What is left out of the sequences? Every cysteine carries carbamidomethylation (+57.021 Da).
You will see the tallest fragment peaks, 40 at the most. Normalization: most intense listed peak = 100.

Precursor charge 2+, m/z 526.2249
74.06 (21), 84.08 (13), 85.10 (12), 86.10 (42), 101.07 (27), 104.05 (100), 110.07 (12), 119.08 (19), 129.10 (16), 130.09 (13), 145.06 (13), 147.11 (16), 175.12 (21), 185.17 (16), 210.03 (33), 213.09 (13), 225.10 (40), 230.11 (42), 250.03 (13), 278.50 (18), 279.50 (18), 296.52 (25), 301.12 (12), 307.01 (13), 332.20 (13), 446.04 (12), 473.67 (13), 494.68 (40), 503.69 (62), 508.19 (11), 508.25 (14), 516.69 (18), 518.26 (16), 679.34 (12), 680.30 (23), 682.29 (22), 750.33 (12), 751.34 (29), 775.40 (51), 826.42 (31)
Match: DGQAGDGEFR
Match confidence: 90%
Chemical formula: C42H62N14O18 | Monoisotopic mass: 1050.4367 Da | Share of listed intensity explained: 15% | Backbone bonds with an ion: 4 of 9 | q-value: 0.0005 | Precursor neutral mass: 1050.435 Da | Residues whose order the peaks leave open: D1-Q3, G5-D6, G7-F9
Labelled peaks:
751.34,y7+
101.07,Q immonium
680.30,y6+
175.12,y1+
508.25,y4+
145.06,a2+
301.12,b3+

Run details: The proteins had been digested by trypsin. MS/MS acquired on Q Exactive.